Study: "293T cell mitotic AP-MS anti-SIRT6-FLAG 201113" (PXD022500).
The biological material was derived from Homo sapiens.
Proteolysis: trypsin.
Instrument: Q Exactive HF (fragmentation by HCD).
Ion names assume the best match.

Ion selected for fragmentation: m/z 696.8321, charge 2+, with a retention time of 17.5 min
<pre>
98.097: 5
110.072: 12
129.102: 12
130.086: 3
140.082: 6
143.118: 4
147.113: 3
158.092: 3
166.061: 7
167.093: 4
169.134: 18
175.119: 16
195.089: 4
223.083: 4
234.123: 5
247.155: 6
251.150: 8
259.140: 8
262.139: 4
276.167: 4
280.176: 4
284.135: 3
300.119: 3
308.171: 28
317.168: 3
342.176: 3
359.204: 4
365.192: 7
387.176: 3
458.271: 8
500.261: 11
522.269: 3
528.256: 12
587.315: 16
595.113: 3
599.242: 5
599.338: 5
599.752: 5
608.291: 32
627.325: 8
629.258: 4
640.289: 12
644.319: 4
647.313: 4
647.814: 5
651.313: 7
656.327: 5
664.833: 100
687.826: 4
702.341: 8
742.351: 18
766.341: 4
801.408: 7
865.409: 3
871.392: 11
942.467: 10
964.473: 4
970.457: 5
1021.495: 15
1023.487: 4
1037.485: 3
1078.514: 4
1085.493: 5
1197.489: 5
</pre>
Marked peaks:
ion	m/z
y1 +R	175.119
y2 +T	276.167
y4 +VM(ox)	522.269
y5 +E	651.313
y6 +D	766.341
y7 +V	865.409
y9 +GY	1085.493
y10++ +H(cam)	640.289
b2 +IH(cam)	308.171
b3 +G	365.192
b4 +Y	528.256
b5 +V	627.325
b6 +D	742.351
b7 +E	871.392
b8 +V	970.457
y1-NH3	158.092
y2-NH3	259.140
y3-CH4SO	359.204
y4-CH4SO	458.271
y5-CH4SO	587.315
y6-CH4SO	702.341
y7-CH4SO	801.408
y8-CH4SO	964.473
y9-CH4SO	1021.495
y10-CH4SO++	608.291
a2	280.176
a4	500.261
a8	942.467
p-CH4SO++	664.833
p-H2O++	687.826
immonium H	110.072
Interpretation: IH(cam)GYVDEVM(ox)TR
Confidence: 65%
Other candidates: none